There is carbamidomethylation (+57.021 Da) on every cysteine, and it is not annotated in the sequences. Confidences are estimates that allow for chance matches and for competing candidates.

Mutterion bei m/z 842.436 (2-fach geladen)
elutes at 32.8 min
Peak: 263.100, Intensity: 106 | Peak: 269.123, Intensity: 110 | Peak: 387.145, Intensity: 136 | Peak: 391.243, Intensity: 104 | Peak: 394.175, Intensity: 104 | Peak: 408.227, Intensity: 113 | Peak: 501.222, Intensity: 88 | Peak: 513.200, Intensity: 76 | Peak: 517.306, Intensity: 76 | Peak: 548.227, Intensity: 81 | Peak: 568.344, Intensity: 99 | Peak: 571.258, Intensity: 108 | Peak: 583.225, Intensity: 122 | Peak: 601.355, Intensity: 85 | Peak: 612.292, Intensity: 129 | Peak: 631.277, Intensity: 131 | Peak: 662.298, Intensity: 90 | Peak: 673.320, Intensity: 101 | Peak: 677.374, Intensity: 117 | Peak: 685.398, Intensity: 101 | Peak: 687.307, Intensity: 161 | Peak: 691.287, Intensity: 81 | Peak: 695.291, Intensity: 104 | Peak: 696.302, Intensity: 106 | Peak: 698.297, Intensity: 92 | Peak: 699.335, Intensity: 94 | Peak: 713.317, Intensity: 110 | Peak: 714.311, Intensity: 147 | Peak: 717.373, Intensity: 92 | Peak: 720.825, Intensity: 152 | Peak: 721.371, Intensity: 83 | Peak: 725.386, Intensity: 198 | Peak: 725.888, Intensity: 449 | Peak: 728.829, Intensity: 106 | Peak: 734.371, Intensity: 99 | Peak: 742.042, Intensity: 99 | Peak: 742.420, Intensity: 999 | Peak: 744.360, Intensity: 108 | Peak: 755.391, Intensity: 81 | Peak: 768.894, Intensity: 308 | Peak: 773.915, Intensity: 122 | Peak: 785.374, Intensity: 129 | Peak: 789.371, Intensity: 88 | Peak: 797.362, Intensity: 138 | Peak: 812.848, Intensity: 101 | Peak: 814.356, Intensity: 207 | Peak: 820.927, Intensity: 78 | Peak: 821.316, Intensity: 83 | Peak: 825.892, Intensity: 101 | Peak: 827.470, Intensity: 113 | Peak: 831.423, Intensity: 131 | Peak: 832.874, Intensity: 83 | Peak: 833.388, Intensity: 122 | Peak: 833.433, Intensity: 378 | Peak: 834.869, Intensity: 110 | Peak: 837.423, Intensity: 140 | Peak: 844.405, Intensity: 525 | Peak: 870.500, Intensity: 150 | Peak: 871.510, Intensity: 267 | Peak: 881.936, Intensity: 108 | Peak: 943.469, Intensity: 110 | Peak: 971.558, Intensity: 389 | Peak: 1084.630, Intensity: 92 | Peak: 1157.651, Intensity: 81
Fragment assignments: 742.420 y6, 870.500 y7 +K, 971.558 y8 +T, 1084.630 y9 +L, 725.386 y12^2+ +YSD, 768.894 y13^2+ +S, 713.317 b6, 814.356 b7 +T, 755.391 b13^2+, 695.291 b6-H2O, 833.433 precursor-H2O^2+
Best candidate: FSYSDLTKPLTQQR - confident
Modified residues: none; Theoretical neutral mass: 1682.8628 Da; Explained intensity: 31%; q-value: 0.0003; Precursor neutral mass: 1682.857 Da; Order not shown by the fragments: Y3-D5, P9-Q13

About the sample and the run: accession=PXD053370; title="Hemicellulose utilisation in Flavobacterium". Sample from Flavobacterium sp. F52. Sample details: strain: DSM2064 (UW101); material: whole cells; medium: minimal A medium with xyloglucan. Protease: trypsin. Spectra from Orbitrap Fusion.